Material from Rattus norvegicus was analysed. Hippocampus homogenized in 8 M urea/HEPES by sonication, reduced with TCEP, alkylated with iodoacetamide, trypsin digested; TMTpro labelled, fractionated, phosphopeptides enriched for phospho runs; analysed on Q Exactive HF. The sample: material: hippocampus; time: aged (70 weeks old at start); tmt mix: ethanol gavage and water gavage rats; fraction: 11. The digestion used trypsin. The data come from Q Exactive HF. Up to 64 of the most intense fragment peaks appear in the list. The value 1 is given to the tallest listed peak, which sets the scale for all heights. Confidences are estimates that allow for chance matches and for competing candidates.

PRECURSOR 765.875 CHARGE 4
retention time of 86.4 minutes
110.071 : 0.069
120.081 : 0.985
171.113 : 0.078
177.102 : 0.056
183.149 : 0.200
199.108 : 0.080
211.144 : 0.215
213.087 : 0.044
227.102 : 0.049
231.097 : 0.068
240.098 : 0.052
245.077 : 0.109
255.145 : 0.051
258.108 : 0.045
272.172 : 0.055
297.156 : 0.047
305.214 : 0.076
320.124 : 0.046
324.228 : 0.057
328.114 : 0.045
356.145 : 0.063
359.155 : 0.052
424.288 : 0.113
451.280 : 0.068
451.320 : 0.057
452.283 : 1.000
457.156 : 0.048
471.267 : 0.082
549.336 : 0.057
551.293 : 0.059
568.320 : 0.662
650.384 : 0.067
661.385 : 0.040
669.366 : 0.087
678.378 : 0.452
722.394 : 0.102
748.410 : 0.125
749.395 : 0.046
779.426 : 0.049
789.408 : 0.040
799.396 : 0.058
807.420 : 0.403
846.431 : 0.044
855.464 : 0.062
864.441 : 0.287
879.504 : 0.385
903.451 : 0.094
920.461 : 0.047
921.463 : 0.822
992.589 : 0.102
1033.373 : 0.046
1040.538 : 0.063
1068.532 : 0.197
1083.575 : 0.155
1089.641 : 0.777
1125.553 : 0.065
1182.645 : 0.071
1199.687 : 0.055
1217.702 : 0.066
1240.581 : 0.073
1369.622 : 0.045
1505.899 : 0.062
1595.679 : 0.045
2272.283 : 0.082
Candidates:
#1 [TMTpro]-FPEEGGFGDEDETEQPLLPTPGAAPR [0.99]
Molecular formula: C129[13C]7H203N31[15N]2O47; Monoisotopic mass: 3059.4685 Da; Bond coverage: 18 of 25; Precursor neutral mass: 3059.471 Da; Stretches of unproven order: D11-E14, L18-P19, G22-A24, P25-R26
Peak labels: 272.172 y(2) +PR; 471.267 y(5) +GAA; 568.320 y(6) +P; 669.366 y(7) +T; 879.504 y(9) +LP; 992.589 y(10) +L; 1089.641 y(11) +P; 1217.702 y(12) +Q; 846.431 y(16)++; 452.283 b(1) +[TMTpro]-F; 549.336 b(2) +P; 678.378 b(3) +E; 807.420 b(4) +E; 864.441 b(5) +G; 921.463 b(6) +G; 1068.532 b(7) +F; 1125.553 b(8) +G; 1240.581 b(9) +D; 1369.622 b(10) +E; 255.145 y(2)-NH3; 551.293 y(6)-NH3; 748.410 y(8)-H2O; 749.395 y(8)-NH3; 1199.687 y(12)-H2O; 789.408 b(4)-H2O; 903.451 b(6)-H2O; 1595.679 b(12)-H2O; 424.288 a(1); 650.384 a(3); 779.426 a(4); 1040.538 a(7); 171.113 internal PT-CO; 183.149 internal PL-CO; 199.108 internal PT; 211.144 internal PL; 213.087 internal ET-H2O; 227.102 internal PE; 231.097 internal ET; 240.098 internal EQ-H2O; 245.077 internal DE; 258.108 internal EQ; 297.156 internal PGAA; 320.124 internal FGD; 324.228 internal PLL; 356.145 internal PEE; 359.155 internal TEQ; 120.081 immonium F; 305.214 intact tag